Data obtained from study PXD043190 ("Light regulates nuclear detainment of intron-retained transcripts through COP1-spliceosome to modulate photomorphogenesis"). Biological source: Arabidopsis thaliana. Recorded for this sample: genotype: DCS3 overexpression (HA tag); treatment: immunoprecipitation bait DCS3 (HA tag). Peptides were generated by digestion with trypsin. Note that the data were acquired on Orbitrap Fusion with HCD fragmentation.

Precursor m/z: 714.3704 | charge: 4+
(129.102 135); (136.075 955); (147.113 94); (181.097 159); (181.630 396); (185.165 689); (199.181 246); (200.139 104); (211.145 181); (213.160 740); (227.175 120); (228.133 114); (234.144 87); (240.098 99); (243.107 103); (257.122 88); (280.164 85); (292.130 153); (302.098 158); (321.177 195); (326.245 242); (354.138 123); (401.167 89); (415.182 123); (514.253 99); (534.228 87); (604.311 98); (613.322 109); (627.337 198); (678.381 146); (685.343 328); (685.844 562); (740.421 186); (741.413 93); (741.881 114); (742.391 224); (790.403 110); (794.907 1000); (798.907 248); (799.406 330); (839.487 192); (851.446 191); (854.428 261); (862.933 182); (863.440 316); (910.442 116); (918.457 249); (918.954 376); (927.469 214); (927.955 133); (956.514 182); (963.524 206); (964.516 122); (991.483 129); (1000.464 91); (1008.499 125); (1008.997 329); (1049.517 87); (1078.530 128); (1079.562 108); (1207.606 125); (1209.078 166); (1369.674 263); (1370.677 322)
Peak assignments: y1 +K at 147.11, y2 +S at 234.14, y3 +S at 321.18, y6 +PFI at 678.38, y8 +ER at 963.52, y11 +YQD at 1369.67, y11²⁺ at 685.34, y12²⁺ +I at 741.88, y13²⁺ +N at 798.91, y14²⁺ +Q at 862.93, y16²⁺ +YQ at 1008.50, b2 +LV at 213.16, b3 +L at 326.25, b7 at 740.42, b8 +V at 839.49, y1-H2O at 129.10, y14-NH3²⁺ at 854.43, y15-NH3²⁺ at 918.46, y17-NH3²⁺ at 1049.52, a2 at 185.17, internal LL-CO at 199.18, internal NI-CO at 200.14, internal LL at 227.18, internal NI at 228.13, internal QN at 243.11, internal QQ at 257.12, internal YQ at 292.13, internal GDE at 302.10, internal GDEV at 401.17, internal LGDE at 415.18, internal YQQN at 534.23, Imm-Y at 136.08, y13²⁺ iso1 at 799.41, y14²⁺ iso1 at 863.44, y15-NH3²⁺ iso1 at 918.95, y11 iso1 at 1370.68
Peptide matches:
  LVLLGDEVYQQNIYQDERPFISSK [0.99]
Molecular formula: C129H200N32O41
Precursor mass error: -0.8 ppm
Explained intensity: 60%
Backbone bonds with an ion: 13 of 23
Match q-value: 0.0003
Neutral mass: 2853.452 Da